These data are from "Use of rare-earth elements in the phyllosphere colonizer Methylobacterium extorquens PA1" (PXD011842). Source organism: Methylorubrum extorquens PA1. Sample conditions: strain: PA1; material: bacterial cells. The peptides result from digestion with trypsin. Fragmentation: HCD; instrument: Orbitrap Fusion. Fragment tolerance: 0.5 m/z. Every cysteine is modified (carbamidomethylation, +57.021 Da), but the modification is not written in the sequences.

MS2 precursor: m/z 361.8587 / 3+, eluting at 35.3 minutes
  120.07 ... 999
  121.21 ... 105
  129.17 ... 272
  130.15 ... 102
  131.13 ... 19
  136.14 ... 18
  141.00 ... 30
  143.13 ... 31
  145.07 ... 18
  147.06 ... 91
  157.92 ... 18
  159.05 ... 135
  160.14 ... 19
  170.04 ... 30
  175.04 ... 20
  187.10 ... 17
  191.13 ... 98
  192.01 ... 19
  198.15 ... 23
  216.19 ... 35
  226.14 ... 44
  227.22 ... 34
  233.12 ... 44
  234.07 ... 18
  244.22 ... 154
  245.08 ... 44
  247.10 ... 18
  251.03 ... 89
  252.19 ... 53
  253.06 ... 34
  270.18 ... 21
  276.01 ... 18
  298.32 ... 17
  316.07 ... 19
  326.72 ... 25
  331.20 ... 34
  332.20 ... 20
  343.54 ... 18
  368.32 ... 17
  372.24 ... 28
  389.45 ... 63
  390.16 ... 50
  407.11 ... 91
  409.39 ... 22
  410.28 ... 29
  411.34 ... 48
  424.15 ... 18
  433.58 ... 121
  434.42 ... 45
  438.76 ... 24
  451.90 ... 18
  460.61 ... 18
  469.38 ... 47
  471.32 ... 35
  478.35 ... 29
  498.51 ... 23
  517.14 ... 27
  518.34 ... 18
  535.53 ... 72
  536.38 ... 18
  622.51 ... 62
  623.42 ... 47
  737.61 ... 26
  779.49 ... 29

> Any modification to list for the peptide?
No, none.

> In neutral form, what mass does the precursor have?
Taking the proton mass 1.00728 off the m/z and then multiplying by 3 gives 1082.554 Da.

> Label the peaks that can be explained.
120.07 (imm. F); 129.17 (y1-H2O); 147.06 (y1); 159.05 (imm. W); 191.13 (a2); 226.14 (y2-H2O); 244.22 (y2); 407.11 (y3); 433.58 (y7²⁺)

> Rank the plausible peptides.
#1 FASGWKYPK [98%]

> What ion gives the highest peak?
m/z 120.07 is assigned as imm. F, that is, the immonium ion of phenylalanine.

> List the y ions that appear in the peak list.
y1, y2, y3 and y7.

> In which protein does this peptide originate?
Amidinotransferase (gatm, A0A1S1P0T0), residues 86 to 94.